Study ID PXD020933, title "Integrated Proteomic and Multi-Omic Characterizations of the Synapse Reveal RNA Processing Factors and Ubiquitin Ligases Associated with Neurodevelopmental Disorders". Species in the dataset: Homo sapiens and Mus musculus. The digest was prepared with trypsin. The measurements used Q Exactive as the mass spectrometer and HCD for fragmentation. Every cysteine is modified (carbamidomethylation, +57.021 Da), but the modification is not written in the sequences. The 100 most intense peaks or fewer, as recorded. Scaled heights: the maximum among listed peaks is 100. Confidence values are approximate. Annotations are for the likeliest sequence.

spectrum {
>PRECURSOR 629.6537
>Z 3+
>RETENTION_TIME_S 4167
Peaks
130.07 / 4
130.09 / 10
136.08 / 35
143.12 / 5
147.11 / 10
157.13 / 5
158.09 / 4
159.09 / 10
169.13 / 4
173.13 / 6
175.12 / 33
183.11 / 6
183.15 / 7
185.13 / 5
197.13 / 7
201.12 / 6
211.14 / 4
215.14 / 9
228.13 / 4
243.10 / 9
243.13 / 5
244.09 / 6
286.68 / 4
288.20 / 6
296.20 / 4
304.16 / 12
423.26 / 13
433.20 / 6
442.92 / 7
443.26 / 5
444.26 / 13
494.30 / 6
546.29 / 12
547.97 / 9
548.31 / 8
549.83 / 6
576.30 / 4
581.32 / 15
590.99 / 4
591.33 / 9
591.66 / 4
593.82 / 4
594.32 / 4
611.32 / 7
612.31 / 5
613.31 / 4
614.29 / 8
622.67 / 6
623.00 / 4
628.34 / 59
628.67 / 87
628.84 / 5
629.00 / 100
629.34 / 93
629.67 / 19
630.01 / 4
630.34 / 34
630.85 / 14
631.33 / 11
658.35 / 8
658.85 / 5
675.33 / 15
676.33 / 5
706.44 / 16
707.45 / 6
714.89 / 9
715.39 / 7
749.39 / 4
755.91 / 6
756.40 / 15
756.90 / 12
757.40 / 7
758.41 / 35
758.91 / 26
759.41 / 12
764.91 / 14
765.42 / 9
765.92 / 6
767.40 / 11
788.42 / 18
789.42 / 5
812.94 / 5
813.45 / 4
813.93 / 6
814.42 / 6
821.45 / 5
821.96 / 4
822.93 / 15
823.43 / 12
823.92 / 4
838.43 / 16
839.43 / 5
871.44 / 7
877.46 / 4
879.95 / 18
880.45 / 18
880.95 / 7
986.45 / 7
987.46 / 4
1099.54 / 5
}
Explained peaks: y12^2+ = 758.41, y1 = 175.12, y12^2+ M+1 = 758.91, y14^2+ = 879.95, y6 = 788.42, y14^2+ M+1 = 880.45, y13^2+ = 822.93, y5 = 675.33, y13^2+ M+1 = 823.43, y2 = 304.16, y4 = 546.29, y12^2+ M+2 = 759.41, y11^2+ = 714.89, y10^2+ = 658.35, y11^2+ M+1 = 715.39, y14^2+ M+2 = 880.95, y14-17^2+ = 871.44, b9 = 986.45, y3 = 433.20, y5 M+1 = 676.33, y6 M+1 = 789.42, b10 = 1099.54, y10^2+ M+1 = 658.85, y12-18^2+ = 749.39, b9 M+1 = 987.46, y1-17 = 158.09, y9^2+ = 593.82
Rank 1: GANESLERQ(+0.98)ILELEER (99%)
Modifications: deamidation on Q9 | Precursor mass error: +0.6 ppm | Intensity explained: 26% | Order not fixed by the main ion series: G1-A2, R8-Q9